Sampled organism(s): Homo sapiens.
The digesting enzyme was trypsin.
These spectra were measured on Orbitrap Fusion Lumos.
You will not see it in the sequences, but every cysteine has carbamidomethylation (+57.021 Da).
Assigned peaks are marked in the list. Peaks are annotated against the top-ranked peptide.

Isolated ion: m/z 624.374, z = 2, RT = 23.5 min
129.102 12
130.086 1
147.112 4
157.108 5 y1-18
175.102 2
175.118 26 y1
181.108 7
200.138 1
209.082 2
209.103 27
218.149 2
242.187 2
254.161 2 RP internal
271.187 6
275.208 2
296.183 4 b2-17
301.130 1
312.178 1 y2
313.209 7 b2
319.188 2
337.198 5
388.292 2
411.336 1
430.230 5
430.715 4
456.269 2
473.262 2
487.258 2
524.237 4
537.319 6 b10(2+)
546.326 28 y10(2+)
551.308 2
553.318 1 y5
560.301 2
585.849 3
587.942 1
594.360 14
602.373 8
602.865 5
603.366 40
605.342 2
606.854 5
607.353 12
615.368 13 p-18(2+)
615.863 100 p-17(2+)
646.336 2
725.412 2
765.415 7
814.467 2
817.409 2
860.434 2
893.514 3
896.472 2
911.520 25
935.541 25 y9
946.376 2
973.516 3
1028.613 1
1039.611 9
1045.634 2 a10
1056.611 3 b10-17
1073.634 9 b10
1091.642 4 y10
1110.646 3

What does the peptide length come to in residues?
The peptide has 11 residues.

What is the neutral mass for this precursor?
1246.733 Da, which is the difference m/z − 1.00728 multiplied by 2.

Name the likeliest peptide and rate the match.
RRPIATAGLHR, very strong, 99%